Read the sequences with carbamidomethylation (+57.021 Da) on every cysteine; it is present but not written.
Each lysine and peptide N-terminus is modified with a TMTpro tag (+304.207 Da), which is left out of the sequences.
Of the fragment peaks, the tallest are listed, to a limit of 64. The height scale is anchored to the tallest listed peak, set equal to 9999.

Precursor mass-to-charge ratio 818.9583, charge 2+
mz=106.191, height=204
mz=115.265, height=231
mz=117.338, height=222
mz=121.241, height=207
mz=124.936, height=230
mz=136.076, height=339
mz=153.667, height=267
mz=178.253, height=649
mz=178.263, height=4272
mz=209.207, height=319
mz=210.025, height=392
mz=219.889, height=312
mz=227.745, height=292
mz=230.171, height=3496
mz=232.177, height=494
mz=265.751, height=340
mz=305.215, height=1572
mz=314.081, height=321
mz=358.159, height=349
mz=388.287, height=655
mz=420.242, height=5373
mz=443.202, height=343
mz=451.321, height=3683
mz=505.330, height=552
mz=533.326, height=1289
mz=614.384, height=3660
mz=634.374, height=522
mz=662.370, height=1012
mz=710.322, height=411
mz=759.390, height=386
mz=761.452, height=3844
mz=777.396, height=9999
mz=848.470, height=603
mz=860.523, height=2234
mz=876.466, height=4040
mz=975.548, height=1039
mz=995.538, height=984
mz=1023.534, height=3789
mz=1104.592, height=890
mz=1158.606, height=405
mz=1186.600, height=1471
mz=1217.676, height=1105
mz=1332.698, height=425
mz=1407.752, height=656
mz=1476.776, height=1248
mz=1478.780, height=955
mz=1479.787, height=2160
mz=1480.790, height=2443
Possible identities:
1) DIEDVFYK (0.99)
PTMs: only the fixed ones
Molecular formula: C64[13C]14H119N11[15N]4O22
Backbone bonds with an ion: 7 of 7
From protein: Serine/arginine-rich splicing factor 1 (Srsf1, Q6PDM2)
Location: 31-38
Species: Mus musculus
Neutral mass: 1635.902 Da
Peak annotations:
  136.08 immonium Y
  305.22 whole tag
  358.16 int. IED
  420.24 b1
  451.32 y1
  505.33 a2
  533.33 b2
  614.38 y2
  634.37 a3
  662.37 b3
  759.39 b4-18
  761.45 y3
  777.40 b4
  848.47 a5
  860.52 y4
  876.47 b5
  975.55 y5
  995.54 a6
  1023.53 b6
  1104.59 y6
  1158.61 a7
  1186.60 b7
  1217.68 y7

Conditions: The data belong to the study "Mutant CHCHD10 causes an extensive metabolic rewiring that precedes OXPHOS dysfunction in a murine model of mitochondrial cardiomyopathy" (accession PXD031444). Species of origin: Mus musculus. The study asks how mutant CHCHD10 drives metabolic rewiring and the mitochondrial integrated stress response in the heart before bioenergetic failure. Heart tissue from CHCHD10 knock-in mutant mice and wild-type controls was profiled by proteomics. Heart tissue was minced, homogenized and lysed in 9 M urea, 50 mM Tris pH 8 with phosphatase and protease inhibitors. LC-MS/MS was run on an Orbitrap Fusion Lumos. Sample conditions: material: heart. Digestion protease: trypsin. Tandem mass spectra were obtained on Orbitrap Fusion Lumos by means of HCD fragmentation.